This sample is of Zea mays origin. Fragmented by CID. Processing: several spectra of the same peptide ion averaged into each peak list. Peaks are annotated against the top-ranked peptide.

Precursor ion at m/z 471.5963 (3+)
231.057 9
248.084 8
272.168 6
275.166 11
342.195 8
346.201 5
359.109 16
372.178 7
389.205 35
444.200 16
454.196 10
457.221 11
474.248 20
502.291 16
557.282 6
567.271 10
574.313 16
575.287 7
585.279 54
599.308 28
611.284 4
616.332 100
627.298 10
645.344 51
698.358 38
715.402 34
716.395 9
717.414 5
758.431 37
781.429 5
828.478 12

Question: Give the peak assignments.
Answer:
y2 275.166
y3 389.205
y4 502.291
y5 616.332
y6 715.402
y7 828.478
b3 342.195
b4 457.221
b5 585.279
b6 698.358
y3-NH3 372.178
y5-NH3 599.308
b5-H2O 567.271
a5 557.282
DD internal 231.057
DDQ internal 359.109
y6 isotope 716.395

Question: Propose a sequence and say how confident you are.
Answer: IIDDQLVNINQK, 0.99

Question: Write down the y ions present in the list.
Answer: y2, y3, y4, y5, y6 and y7.

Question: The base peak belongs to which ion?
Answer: The ion y5 gives the peak at m/z 616.332; it corresponds to the last 5 residues (NINQK), charge 1+.

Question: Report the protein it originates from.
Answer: Methylenetetrahydrofolate reductase (NADH) 1 (Q9SE94), residues 423 to 434.